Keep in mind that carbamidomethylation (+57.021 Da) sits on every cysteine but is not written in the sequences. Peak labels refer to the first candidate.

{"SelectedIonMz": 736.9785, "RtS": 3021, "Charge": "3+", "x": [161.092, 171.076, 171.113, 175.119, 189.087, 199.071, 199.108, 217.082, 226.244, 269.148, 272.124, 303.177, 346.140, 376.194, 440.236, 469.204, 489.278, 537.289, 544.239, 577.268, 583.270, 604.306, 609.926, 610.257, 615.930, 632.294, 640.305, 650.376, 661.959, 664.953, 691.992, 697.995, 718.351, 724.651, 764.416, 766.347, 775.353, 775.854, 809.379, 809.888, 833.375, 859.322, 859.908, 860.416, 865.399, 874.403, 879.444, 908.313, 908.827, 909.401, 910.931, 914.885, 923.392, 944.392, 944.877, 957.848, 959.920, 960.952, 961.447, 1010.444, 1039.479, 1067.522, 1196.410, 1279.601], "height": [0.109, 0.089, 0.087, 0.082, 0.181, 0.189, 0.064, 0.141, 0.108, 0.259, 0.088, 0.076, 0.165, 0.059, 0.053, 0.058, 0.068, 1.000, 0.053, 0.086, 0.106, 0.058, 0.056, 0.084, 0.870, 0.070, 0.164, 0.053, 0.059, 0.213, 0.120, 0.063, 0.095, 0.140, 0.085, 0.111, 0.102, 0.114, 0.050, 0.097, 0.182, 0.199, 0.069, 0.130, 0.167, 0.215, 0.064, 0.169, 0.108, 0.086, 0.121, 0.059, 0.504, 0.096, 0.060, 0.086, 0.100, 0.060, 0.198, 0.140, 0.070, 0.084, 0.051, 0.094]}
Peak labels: 175.119 -> y1 +R, 303.177 -> y2 +Q, 440.236 -> y3 +H, 537.289 -> y4 +P, 269.148 -> y4²⁺, 650.376 -> y5 +I, 764.416 -> y6 +N, 879.444 -> y7 +D, 1067.522 -> y9 +ST, 1279.601 -> y11 +PD, 640.305 -> y11²⁺, 923.392 -> y16²⁺, 615.930 -> y16³⁺, 664.953 -> y17³⁺ +F, 217.082 -> b2 +ES, 583.270 -> y10-NH3²⁺, 775.353 -> y14-H3PO4²⁺, 874.403 -> y16-H3PO4²⁺, 914.885 -> y16-NH3²⁺, 199.071 -> b2-H2O, 346.140 -> b3-H2O, 544.239 -> b5-H2O, 944.877 -> b17-H2O²⁺, 189.087 -> a2, 171.113 -> PT-CO internal, 199.108 -> PT internal, 775.854 -> y14-H3PO4²⁺ iso1
Proposed sequence: ESFPTS(ph)SNPDSTDNIPHQR
Confidence: 0.55
Runners-up: ESFPTSS(ph)NPDSTDNIPHQR (0.40)
The fragments leave the site open.

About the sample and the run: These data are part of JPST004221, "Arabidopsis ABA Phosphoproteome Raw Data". Organism: Arabidopsis thaliana. Recorded for this sample: strain: Col-0; genotype: wild type; material: root; treatment: abscisic acid (ABA); dose: 50 µM; time: 0 min; extract: phosphopeptide enrichment (HAMMOC). The protein sample was treated with trypsin for digestion. Peptides were fragmented with HCD and the spectra were recorded on Q Exactive.